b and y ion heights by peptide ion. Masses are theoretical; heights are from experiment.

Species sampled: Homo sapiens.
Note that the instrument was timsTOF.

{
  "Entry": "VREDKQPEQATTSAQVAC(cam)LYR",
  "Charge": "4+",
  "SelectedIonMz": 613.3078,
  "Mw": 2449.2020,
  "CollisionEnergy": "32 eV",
  "mz_array": [338.1823, 391.2049, 451.2664, 555.7805, 591.2991, 611.2970, 628.3413, 641.8229, 682.3341, 692.3468, 735.8628, 756.3999, 781.4025, 799.3856, 835.4106, 884.9448, 909.4611, 980.4982, 982.4952, 1067.5303, 1110.5538],
  "intensity_array": [43, 5, 47, 43, 67, 89, 6, 56, 100, 53, 5, 24, 27, 55, 43, 37, 29, 37, 26, 30, 36],
  "assignment": ["y2+", "y6++", "y3+", "b9++", "b10++", "y4+", "b5+", "b11++", "y5+", "b12++", "b13++", "b6+", "y6+", "y14++", "b15++", "b16++", "y7+", "y8+", "b8+", "y9+", "b9+"]
}

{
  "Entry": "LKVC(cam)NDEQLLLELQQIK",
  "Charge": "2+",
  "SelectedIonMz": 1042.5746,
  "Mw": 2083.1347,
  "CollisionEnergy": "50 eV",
  "mz_array": [260.1969, 501.2854, 516.3140, 615.3283, 629.3981, 730.3552, 758.4407, 859.3978, 871.5247, 984.6088, 1100.5405, 1213.6245, 1326.7086],
  "intensity_array": [24, 41, 90, 56, 41, 75, 100, 23, 57, 49, 9, 20, 17],
  "assignment": ["y2+", "b4+", "y4+", "b5+", "y5+", "b6+", "y6+", "b7+", "y7+", "y8+", "b9+", "b10+", "b11+"]
}

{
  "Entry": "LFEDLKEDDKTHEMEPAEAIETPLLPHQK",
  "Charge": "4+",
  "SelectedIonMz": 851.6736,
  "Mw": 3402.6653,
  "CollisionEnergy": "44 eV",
  "mz_array": [261.1598, 390.2024, 412.2303, 438.2291, 467.2794, 505.2293, 509.2831, 618.3134, 622.3671, 735.4512, 800.8781, 832.5040, 866.3984, 875.4509, 930.9197, 933.5516, 990.4778, 1014.9646, 1035.5199, 1062.5942, 1079.4858, 1105.5048, 1115.0044, 1171.5465, 1175.6783],
  "intensity_array": [48, 30, 31, 29, 44, 28, 90, 15, 30, 13, 38, 100, 59, 43, 54, 24, 57, 47, 6, 55, 25, 27, 34, 18, 8],
  "assignment": ["b2+", "b3+", "y3+", "b7++", "y8++", "b4+", "y4+", "b5+", "y5+", "y6+", "b13++", "y7+", "b14++", "b7+", "b15++", "y8+", "b8+", "b17++", "y18++", "y9+", "b18++", "b9+", "b19++", "b20++", "y10+"]
}

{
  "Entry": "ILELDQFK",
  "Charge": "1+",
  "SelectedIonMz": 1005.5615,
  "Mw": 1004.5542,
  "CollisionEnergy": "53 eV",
  "mz_array": [356.2180, 422.2398, 537.2667, 650.3508, 712.3876, 779.3934, 859.4560, 892.4775],
  "intensity_array": [100, 48, 41, 89, 34, 67, 62, 86],
  "assignment": ["b3+", "y3+", "y4+", "y5+", "b6+", "y6+", "b7+", "y7+"]
}

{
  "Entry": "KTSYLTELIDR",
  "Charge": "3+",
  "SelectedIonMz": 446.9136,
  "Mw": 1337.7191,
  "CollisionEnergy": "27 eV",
  "mz_array": [290.1459, 317.1819, 403.2299, 480.2453, 516.3140, 593.3293, 645.3566, 694.3770, 746.4043, 823.4196, 1022.5517],
  "intensity_array": [85, 76, 100, 50, 82, 21, 68, 24, 70, 29, 18],
  "assignment": ["y2+", "b3+", "y3+", "b4+", "y4+", "b5+", "y5+", "b6+", "y6+", "b7+", "y8+"]
}

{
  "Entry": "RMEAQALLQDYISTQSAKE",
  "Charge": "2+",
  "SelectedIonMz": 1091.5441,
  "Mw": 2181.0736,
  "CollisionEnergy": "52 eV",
  "mz_array": [276.1554, 562.2831, 616.2872, 687.3243, 750.3629, 800.4083, 1026.5103, 1041.5510, 1156.5779, 1432.7253],
  "intensity_array": [100, 58, 50, 61, 29, 55, 29, 56, 69, 50],
  "assignment": ["y2+", "y5+", "b5+", "b6+", "y7+", "b7+", "y9+", "b9+", "b10+", "b12+"]
}